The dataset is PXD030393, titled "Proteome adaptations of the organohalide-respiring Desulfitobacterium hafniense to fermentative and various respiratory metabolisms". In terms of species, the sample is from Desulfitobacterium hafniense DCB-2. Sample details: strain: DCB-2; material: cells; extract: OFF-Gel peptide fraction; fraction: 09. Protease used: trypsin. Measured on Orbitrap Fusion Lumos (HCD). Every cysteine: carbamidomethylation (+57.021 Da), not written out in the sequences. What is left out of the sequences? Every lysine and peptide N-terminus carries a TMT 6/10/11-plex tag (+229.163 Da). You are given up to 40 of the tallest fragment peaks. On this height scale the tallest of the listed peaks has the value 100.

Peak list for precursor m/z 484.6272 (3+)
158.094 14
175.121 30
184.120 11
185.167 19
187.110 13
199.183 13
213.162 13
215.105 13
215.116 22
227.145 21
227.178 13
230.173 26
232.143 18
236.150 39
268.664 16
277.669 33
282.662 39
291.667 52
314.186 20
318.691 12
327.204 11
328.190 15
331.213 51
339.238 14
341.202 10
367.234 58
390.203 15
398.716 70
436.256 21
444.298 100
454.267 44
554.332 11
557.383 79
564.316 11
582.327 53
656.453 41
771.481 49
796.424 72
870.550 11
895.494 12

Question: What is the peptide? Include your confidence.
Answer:
- HSQVDVIIVGR [very high]

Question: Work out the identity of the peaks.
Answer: 175.121 (y1), 232.143 (y2), 331.213 (y3), 444.298 (y4), 557.383 (y5), 656.453 (y6), 771.481 (y7), 870.550 (y8), 367.234 (b1), 184.120 (b1++), 454.267 (b2), 582.327 (b3), 291.667 (b3++), 341.202 (b4++), 796.424 (b5), 398.716 (b5++), 895.494 (b6), 158.094 (y1-NH3), 215.116 (y2-NH3), 314.186 (y3-NH3), 436.256 (b2-H2O), 564.316 (b3-H2O), 282.662 (b3-H2O++), 390.203 (b5-NH3++), 339.238 (a1), 554.332 (a3), 185.167 (VI-CO internal), 187.110 (VD-CO internal), 199.183 (II-CO internal), 213.162 (VI internal), 215.105 (VD internal), 227.178 (II internal), 328.190 (DVI internal), 230.173 (cleaved tag)